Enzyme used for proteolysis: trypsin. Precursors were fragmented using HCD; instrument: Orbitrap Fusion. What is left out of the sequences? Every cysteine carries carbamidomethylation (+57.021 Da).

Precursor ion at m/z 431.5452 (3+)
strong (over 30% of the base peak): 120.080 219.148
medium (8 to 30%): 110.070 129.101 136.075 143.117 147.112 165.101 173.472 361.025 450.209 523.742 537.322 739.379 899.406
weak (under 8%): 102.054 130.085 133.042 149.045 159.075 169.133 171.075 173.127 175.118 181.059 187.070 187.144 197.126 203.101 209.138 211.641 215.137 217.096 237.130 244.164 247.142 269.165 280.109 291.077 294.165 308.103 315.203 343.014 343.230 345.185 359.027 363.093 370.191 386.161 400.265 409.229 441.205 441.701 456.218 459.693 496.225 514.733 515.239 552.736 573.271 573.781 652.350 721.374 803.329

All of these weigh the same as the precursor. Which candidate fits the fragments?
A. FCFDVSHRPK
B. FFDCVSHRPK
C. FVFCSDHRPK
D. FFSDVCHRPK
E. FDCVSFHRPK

C, sequence FVFCSDHRPK. Series b and y, matched ions: 7 for A, 6 for B, 13 for C, 6 for D and 6 for E.

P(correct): 99%
Matched peaks:
| m/z | ion |
|---|---|
| 147.11 | y1 |
| 244.16 | y2 |
| 400.27 | y3 |
| 537.32 | y4 |
| 269.17 | y4++ |
| 652.35 | y5 |
| 739.38 | y6 |
| 370.19 | y6++ |
| 899.41 | y7 |
| 450.21 | y7++ |
| 523.74 | y8++ |
| 573.27 | y9++ |
| 247.14 | b2 |
| 129.10 | y1-H2O |
| 130.09 | y1-NH3 |
| 721.37 | y6-H2O |
| 441.21 | y7-H2O++ |
| 441.70 | y7-NH3++ |
| 514.73 | y8-H2O++ |
| 219.15 | a2 |
| 280.11 | int FC-CO |
| 294.17 | int HR |
| 308.10 | int FC |
| 363.09 | int CSD |
| 496.23 | int SDHR |
| 110.07 | imm H |
| 120.08 | imm F |
| 133.04 | imm C(cam) |
| 515.24 | y8-H2O++ M+1 |